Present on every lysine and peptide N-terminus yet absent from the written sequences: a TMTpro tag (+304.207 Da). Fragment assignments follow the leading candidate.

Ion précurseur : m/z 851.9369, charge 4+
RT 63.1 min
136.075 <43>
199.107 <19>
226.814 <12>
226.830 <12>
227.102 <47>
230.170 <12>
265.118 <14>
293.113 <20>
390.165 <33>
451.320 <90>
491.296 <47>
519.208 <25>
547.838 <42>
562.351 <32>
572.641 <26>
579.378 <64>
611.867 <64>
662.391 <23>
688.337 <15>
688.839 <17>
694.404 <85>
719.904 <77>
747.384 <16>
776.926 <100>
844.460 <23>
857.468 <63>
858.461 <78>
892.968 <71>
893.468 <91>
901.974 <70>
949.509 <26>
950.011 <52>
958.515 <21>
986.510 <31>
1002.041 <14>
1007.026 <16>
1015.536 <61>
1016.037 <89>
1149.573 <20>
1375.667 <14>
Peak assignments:
mz,ion
451.320,y1+ +K
579.378,y2+ +Q
694.404,y3+ +D
857.468,y4+ +Y
986.510,y5+ +E
1149.573,y6+ +Y
1375.667,y8+ +PE
688.337,y8++
491.296,b3++ +KED
547.838,b4++ +I
611.867,b5++ +Q
662.391,b6++ +T
719.904,b7++ +D
776.926,b8++ +N
858.461,b9++ +Y
901.974,b10++ +S
958.515,b11++ +L
1015.536,b12++ +N
562.351,y2-NH3+
892.968,b10-H2O++
893.468,b10-NH3++
949.509,b11-H2O++
950.011,b11-NH3++
1007.026,b12-NH3++
199.107,internal PE-CO
227.102,internal PE
265.118,internal EY-CO
293.113,internal EY
390.165,internal PEY
519.208,internal PEYE
136.075,imm(Y)
688.839,y8++ 13C
1016.037,b12++ 13C
Peptide call: KEDIQTDNYSLNPEYEYDQK (prob. 99%)
Precursor error: -1.7 ppm | Backbone bonds with an ion: 16 of 19 | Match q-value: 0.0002 | Taxon: Bdellovibrio bacteriovorus | Precursor neutral mass: 3403.718 Da | Order taken from the database: K1-D3, P13-E14

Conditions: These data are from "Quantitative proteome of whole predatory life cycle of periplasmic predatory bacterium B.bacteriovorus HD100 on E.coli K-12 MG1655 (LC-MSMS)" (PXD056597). The sample was sourced from Bdellovibrio bacteriovorus HD100. Experimental condition: strain: HD100 and K-12 MG1655; material: cell pellet; genotype: wild type; medium: Ca/HEPES buffer. The protein sample was treated with trypsin for digestion. Instrument | Orbitrap Fusion Lumos.